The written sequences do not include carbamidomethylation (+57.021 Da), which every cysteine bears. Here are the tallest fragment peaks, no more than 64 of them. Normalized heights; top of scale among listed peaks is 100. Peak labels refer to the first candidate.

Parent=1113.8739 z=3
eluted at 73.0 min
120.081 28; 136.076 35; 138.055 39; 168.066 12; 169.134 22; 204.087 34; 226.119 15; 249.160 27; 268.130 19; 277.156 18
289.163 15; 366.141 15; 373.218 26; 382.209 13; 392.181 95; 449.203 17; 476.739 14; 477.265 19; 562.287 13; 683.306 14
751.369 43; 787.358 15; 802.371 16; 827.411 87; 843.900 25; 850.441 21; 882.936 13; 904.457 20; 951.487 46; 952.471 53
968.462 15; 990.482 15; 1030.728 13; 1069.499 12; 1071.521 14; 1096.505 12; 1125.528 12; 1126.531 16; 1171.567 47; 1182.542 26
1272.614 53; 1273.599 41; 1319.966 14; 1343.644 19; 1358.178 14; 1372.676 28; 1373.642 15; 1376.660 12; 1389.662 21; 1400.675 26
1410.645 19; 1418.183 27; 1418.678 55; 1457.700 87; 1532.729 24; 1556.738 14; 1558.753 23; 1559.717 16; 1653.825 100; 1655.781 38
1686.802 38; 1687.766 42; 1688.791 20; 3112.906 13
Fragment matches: Imm-Y 136.076; int(QP) 226.119; a2 249.160; b2 277.156; y3 373.218; int(QPVG) 382.209; b3 392.181; int(YDIG) 449.203; b5 562.287; y6 751.369; y16++ 827.411; b14++ 843.900; y7 850.441; y17-NH3++ 882.936; y8 951.487; b18-NH3++ 990.482; y10 1171.567; y11 1272.614; y12 1343.644; b12 1372.676; y25++ 1389.662; y13 1400.675; y26++ 1418.183; y26++ M+1 1418.678; y14 1457.700; b28++ 1532.729; b13 1558.753; y16 1653.825; b14 1686.802
Putative IDs:
1. IYDIGPTTM[+15.9949]HVQWQPVGGATGYTVSYQPTR - weak
2. IYDIGP[+15.9949]TTMHVQWQPVGGATGYTVSYQPTR - very weak
Same sequence; the site is what is uncertain.
Organism: Rattus norvegicus; Neutral mass: 3338.600 Da

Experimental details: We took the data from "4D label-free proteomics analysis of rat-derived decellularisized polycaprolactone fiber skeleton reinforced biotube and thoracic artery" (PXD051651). The sample was sourced from Rattus norvegicus. Experimental condition: material: decellularized polycaprolactone fiber reinforced biotube. Peptides were generated by digestion with trypsin. MS instrument: Orbitrap Fusion | fragmentation: HCD.